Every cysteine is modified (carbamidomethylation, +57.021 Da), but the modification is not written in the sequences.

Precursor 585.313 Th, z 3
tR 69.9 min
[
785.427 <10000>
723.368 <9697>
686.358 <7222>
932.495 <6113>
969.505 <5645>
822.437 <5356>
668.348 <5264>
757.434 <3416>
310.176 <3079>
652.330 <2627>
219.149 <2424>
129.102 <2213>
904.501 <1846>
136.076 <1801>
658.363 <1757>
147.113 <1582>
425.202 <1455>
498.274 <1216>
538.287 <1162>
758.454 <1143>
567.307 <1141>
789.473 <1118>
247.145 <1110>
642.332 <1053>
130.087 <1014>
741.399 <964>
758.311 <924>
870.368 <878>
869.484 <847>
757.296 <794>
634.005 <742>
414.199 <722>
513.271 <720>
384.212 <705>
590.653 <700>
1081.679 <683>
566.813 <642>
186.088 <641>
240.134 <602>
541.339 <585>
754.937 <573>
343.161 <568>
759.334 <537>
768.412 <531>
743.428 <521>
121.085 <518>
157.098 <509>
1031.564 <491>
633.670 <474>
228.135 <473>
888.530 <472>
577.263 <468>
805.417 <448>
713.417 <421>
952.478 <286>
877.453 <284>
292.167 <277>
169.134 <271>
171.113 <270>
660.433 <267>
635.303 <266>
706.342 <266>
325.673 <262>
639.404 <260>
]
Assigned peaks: 147.11 = y1 | 310.18 = y2 | 425.20 = y3 | 538.29 = y4 | 652.33 = y5 | 723.37 = y6 | 822.44 = y7 | 969.51 = y8 | 498.27 = b5 | 686.36 = b7 | 785.43 = b8 | 932.50 = b9 | 1031.56 = b10 | 129.10 = y1-H2O | 130.09 = y1-NH3 | 292.17 = y2-H2O | 635.30 = y5-NH3 | 706.34 = y6-NH3 | 805.42 = y7-NH3 | 952.48 = y8-NH3 | 668.35 = b7-H2O | 384.21 = b8-H2O²⁺ | 658.36 = a7 | 757.43 = a8 | 904.50 = a9 | 171.11 = int(LG) | 186.09 = int(AN) | 219.15 = int(VF-CO) | 228.14 = int(NL) | 247.15 = int(VF) | 343.16 = int(NLD) | 414.20 = int(ANLD) | 136.08 = Y immonium
Candidate: (+43.01)-AGRLGSTVFVANLDYK
Estimated confidence: very high
Mods: carbamylation on the N-terminus; Formula: C78H124N22O24; Theoretical neutral mass: 1752.9159 Da; Matched intensity: 80%; Source protein: Heterogeneous nuclear ribonucleoprotein M (HNRNPM, P52272); Residues: 199-214; Order taken from the database: A1-G5, S6-T7

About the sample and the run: Taxonomy: Homo sapiens. Sample details: strain: U2OS; treatment: untreated; time: 0 h; extract: His10-SUMO-2 conjugate purification (denaturing). Fragment ions were generated by HCD.